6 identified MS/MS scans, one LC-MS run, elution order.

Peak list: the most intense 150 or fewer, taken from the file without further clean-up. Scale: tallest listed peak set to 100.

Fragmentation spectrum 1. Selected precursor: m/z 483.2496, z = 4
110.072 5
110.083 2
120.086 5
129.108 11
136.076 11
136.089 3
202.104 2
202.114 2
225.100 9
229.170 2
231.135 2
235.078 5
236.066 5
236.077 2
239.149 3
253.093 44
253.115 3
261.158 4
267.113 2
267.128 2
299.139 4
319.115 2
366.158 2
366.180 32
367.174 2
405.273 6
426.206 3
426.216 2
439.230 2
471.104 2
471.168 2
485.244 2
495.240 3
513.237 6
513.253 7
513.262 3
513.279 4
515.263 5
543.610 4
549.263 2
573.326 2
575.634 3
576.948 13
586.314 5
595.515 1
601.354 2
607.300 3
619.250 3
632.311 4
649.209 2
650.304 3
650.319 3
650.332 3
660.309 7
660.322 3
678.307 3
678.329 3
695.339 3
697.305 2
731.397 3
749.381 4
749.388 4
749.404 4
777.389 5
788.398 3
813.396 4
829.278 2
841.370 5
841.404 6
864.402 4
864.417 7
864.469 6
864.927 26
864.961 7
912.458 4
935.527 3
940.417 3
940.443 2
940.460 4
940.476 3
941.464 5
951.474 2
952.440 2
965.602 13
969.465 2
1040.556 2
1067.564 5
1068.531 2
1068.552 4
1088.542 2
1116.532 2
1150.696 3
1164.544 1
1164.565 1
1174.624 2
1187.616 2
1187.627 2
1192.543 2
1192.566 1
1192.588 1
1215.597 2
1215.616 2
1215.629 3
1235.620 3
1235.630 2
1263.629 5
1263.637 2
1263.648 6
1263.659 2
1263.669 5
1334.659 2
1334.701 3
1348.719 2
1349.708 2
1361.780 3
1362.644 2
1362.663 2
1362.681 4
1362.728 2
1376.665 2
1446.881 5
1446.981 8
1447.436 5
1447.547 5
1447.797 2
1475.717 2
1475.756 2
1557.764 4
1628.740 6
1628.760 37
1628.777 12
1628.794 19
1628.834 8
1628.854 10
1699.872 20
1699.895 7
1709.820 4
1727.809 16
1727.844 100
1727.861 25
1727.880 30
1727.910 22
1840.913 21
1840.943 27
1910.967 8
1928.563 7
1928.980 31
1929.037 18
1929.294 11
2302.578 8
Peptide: DHLFFKYYGTREAVIA
How sure: very high
Peak annotations: b2 +DH at 253.093; b3 +L at 366.180; b4 +F at 513.253; b5 +F at 660.309; b6 +K at 788.398; b7 +Y at 951.474; b12 at 1557.764; b13 +A at 1628.794; b13³⁺ at 543.610; b14 +V at 1727.861; b14²⁺ at 864.417; b15 +I at 1840.943; b2-H2O at 235.078; b4-H2O at 495.240; b8-NH3²⁺ at 549.263; b14-H2O at 1709.820; b15-NH3²⁺ at 912.458; a2 at 225.100; a14 at 1699.872; Imm-H at 110.072; Imm-Y at 136.076

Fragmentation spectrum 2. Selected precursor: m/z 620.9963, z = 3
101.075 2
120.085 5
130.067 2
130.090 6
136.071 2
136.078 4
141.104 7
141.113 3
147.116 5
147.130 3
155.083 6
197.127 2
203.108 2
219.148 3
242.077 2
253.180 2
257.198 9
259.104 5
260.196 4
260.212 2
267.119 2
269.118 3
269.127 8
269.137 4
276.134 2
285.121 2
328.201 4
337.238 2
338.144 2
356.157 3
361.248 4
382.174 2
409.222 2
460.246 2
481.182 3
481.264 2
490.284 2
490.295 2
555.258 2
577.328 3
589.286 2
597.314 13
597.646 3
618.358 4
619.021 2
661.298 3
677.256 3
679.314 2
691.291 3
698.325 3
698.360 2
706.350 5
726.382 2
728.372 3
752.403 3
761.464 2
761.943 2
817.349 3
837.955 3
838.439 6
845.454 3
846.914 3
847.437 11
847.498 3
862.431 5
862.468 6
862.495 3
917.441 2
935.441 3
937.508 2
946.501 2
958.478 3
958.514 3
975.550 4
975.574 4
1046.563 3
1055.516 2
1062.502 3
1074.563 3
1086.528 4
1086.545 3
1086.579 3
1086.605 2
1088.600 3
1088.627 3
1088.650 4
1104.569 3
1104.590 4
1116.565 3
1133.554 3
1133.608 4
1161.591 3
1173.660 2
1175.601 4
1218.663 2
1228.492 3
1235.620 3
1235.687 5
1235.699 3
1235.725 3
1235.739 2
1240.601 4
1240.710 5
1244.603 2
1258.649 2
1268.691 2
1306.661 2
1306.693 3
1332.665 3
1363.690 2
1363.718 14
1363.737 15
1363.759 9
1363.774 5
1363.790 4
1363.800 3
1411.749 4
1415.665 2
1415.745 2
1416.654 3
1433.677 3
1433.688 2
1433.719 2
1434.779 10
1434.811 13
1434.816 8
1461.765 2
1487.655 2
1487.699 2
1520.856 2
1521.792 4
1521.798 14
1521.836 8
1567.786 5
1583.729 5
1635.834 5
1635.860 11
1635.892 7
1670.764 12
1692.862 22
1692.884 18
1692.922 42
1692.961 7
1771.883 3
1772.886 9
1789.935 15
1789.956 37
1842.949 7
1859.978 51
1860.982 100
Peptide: APGNSAGAFLIRESETLK
How sure: very high
Peak annotations: y2 +LK at 260.196; y3 +T at 361.248; y4 +E at 490.284; y5 +S at 577.328; y6 +E at 706.350; y7 +R at 862.468; y8 +I at 975.550; y9 +L at 1088.627; y10 +F at 1235.699; y10²⁺ at 618.358; y12 +GA at 1363.759; y13 +A at 1434.811; y14 +S at 1521.836; y15 +N at 1635.860; y16 +G at 1692.884; y17 +P at 1789.935; b7 at 555.258; y8-NH3 at 958.514; y10-NH3 at 1218.663; y14-H2O²⁺ at 752.403; y16-H2O²⁺ at 837.955; y16-NH3²⁺ at 838.439; y17-NH3 at 1772.886; a2 at 141.104; precursor at 1860.982

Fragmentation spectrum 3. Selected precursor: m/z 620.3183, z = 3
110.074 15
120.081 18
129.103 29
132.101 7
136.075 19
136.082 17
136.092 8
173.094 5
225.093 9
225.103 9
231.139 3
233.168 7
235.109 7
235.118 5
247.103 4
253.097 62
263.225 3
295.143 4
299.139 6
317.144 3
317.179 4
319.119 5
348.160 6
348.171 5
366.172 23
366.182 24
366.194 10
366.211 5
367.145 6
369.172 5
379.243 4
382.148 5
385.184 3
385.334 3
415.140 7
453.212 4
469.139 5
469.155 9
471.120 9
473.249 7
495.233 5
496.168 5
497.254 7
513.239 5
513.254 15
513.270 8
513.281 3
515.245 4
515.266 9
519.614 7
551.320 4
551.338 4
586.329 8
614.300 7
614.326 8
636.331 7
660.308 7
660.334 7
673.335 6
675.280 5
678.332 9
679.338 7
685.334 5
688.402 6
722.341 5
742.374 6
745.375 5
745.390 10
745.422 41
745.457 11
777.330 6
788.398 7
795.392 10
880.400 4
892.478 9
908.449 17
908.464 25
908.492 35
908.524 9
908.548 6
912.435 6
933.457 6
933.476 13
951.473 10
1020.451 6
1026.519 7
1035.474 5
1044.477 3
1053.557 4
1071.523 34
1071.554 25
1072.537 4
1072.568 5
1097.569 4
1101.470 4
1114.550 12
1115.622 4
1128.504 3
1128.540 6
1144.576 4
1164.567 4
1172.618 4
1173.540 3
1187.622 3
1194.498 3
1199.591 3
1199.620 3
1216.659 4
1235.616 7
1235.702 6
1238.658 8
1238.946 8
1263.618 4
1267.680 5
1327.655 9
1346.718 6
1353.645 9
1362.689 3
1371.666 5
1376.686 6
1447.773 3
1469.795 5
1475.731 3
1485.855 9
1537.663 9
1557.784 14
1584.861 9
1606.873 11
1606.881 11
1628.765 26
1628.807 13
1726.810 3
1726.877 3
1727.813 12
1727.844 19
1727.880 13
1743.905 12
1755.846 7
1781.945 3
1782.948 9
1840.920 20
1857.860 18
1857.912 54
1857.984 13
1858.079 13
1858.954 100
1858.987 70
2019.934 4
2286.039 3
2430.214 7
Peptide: DHLFFKYYGTREAVI
How sure: very high
Peak annotations: y1 +I at 132.101; y6 at 688.402; y7 +G at 745.422; y8 +Y at 908.492; y9 +Y at 1071.554; y11 +FK at 1346.718; y13 +LF at 1606.873; y14 +H at 1743.905; b2 +DH at 253.097; b3 +L at 366.182; b4 +F at 513.254; b5 +F at 660.308; b6 +K at 788.398; b7 +Y at 951.473; b8 +Y at 1114.550; b12 at 1557.784; b13 +A at 1628.765; b14 +V at 1727.844; y9-H2O at 1053.557; y14-NH3 at 1726.877; b3-H2O at 348.171; b4-H2O at 495.233; b7-H2O at 933.457; a2 at 225.103; precursor-H2O³⁺ at 614.326; precursor at 1858.954; Imm-H at 110.074; Imm-F at 120.081; Imm-Y at 136.075

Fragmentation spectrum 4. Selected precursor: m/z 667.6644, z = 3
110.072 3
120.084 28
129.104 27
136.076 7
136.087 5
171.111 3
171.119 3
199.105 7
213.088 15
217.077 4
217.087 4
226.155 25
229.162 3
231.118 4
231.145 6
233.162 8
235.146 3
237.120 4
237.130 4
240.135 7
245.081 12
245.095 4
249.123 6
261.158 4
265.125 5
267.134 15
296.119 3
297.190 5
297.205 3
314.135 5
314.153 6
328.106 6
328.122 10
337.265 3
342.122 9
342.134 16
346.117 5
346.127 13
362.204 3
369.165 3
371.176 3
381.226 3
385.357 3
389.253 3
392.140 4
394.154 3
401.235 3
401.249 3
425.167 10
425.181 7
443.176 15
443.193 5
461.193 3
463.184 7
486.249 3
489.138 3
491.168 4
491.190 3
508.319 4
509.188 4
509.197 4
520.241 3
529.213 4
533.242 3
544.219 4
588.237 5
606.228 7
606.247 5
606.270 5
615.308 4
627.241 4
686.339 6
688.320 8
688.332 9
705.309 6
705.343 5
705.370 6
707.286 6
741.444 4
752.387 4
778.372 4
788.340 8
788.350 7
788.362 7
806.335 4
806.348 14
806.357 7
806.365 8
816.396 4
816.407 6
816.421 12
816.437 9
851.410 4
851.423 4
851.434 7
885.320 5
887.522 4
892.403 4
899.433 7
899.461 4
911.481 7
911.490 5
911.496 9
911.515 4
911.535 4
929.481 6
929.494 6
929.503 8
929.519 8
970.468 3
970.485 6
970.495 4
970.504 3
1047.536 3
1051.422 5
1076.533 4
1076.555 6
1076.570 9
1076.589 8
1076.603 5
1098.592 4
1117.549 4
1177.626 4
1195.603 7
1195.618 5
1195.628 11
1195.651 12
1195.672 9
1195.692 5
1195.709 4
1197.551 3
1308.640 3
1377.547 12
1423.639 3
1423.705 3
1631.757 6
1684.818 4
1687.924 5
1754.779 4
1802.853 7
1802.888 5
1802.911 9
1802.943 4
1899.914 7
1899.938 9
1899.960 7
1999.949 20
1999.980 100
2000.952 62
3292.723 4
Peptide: TPDETYVPKAFDEKLFT
How sure: high
Peak annotations: y2 +FT at 267.134; y4 +KL at 508.319; y6 +DE at 752.387; y7 +F at 899.461; y8 +A at 970.485; y9 +K at 1098.592; y10 +P at 1195.628; y15 at 1802.888; y16 +P at 1899.938; b2 +TP at 199.105; b3 +D at 314.135; b4 +E at 443.176; b5 +T at 544.219; b6 +Y at 707.286; b7 +V at 806.357; y2-H2O at 249.123; y3-H2O at 362.204; y10-H2O at 1177.626; b3-H2O at 296.119; b4-H2O at 425.167; b7-H2O at 788.350; a2 at 171.111; Imm-Y at 136.076

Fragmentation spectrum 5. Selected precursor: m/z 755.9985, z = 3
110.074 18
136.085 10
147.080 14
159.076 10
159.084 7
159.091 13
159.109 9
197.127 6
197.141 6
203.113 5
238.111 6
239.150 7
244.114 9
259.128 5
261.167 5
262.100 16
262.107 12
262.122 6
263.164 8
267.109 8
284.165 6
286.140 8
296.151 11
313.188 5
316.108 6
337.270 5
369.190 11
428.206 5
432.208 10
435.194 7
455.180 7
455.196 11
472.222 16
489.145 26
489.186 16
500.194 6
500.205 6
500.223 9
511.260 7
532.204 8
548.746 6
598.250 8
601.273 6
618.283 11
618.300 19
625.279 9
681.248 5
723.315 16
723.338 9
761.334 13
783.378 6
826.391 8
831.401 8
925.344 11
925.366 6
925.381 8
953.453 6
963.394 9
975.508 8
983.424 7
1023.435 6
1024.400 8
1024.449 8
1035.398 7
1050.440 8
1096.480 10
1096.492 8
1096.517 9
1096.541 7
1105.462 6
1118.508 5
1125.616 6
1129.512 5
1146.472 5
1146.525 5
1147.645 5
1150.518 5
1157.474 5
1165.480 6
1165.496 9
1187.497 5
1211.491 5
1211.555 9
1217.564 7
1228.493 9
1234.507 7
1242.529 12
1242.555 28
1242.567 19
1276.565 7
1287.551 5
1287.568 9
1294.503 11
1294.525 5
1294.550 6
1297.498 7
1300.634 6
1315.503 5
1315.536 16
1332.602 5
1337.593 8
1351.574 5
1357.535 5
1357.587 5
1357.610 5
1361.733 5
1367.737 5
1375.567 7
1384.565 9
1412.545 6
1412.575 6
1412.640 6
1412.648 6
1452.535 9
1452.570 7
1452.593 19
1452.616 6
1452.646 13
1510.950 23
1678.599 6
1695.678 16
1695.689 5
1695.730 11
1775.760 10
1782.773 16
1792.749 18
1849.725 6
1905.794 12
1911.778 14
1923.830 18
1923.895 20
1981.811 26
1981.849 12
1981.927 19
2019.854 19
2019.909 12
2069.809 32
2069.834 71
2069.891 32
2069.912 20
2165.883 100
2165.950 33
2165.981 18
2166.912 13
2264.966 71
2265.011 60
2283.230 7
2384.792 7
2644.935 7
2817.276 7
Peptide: VPSAEDFYDCRVEHWGLDQ
How sure: high
Peak annotations: y2 +DQ at 262.100; y4 +GL at 432.208; y5 +W at 618.283; y10 at 1242.567; y11 +D at 1357.587; y14 +DFY at 1782.773; y15 +E at 1911.778; y17 +SA at 2069.891; b2 +VP at 197.127; b3 +S at 284.165; y16-NH3²⁺ at 983.424; Imm-H at 110.074; Imm-W at 159.091

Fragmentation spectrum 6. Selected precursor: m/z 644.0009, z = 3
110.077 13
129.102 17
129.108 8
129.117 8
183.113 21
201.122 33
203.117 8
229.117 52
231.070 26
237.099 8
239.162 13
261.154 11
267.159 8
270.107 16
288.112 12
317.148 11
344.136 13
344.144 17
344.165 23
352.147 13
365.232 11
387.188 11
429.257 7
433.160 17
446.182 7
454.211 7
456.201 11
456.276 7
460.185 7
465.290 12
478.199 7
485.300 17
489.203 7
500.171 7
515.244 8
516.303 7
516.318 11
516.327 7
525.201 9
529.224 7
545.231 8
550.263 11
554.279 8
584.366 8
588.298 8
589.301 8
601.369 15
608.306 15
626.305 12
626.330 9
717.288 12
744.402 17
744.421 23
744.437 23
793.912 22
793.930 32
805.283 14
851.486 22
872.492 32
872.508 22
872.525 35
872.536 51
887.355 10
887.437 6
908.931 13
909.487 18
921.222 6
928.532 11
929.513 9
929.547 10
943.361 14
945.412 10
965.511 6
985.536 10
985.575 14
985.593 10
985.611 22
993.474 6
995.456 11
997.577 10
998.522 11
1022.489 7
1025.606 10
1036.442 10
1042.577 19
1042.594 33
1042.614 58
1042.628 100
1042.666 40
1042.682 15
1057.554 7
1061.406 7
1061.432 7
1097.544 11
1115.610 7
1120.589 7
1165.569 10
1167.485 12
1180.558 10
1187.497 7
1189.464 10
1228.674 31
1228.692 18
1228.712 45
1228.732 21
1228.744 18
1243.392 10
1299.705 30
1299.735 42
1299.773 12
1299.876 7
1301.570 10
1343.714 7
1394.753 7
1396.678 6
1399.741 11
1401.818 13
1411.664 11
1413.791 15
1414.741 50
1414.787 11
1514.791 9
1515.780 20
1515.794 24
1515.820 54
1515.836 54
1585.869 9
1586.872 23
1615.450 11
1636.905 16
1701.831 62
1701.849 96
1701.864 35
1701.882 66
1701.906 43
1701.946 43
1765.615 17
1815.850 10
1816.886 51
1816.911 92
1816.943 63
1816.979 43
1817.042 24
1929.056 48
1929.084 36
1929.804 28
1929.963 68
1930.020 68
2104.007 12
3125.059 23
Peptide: LDDATDAWGIKVERVEI
How sure: very high
Peak annotations: y4 at 516.318; y6 +VE at 744.421; y7 +K at 872.525; y8 +I at 985.611; y9 +G at 1042.628; y10 +W at 1228.712; y11 +A at 1299.735; y12 +D at 1414.741; y13 +T at 1515.820; y14 +A at 1586.872; y14²⁺ at 793.930; y15 +D at 1701.882; y16 +D at 1816.911; b2 +LD at 229.117; b3 +D at 344.144; b9 at 945.412; y9-NH3 at 1025.606; b13-H2O at 1396.678; a2 at 201.122

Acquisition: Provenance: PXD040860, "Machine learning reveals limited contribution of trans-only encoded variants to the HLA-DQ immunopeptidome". The biological material was derived from Homo sapiens. Sample details: run type: fraction series; strain: IHW09072; material: HLA-homozygous B lymphoblastoid cells; medium: RPMI with 15% fetal bovine serum and sodium pyruvate; extract: HLA-DQ-bound peptides (SPVL3 antibody affinity eluate); fraction: RP-HPLC fraction 23. A protease was not used on the sample before the peptides were measured. These spectra were measured on TripleTOF 5600.